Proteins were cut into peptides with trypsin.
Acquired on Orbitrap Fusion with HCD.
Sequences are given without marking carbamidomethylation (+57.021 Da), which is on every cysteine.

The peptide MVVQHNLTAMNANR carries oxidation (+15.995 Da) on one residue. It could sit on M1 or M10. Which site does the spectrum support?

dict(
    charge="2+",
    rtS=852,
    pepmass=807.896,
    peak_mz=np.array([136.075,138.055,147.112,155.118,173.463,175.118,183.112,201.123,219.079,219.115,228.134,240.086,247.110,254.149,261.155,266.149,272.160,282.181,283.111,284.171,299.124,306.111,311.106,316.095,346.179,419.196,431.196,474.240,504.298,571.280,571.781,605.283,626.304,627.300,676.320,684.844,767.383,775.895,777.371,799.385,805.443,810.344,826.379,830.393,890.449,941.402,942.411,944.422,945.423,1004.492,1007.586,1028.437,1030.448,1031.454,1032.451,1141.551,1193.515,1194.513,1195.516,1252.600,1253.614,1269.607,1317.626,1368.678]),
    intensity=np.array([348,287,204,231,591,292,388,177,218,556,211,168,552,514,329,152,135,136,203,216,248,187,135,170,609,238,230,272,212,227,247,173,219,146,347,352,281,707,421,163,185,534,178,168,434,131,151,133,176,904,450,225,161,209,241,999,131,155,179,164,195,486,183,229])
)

The site is M1, and the peptide is written M[Oxidation]VVQHNLTAMNANR. For b2 at 247.110, b3 at 346.179 and y9 at 1004.492, M1 gives a match and placement on M10 gives none.

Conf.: 99%
Ions assigned: b10 = 1141.551; y9 = 1004.492; p-CH4SO²⁺ = 775.895; b3 = 346.179; a2 = 219.115; b2 = 247.110; y11 = 1269.607; y8 = 890.449; y7 = 777.371; b2-CH4SO = 183.112; y12²⁺ = 684.844; y6 = 676.320; y1 = 175.118; b4 = 474.240; b10²⁺ isotope = 571.781; y12 = 1368.678; b10²⁺ = 571.280; y11-H2O²⁺ = 626.304; internal VQ = 228.134; y5 = 605.283; p-NH3²⁺ = 799.385; b3-CH4SO = 282.181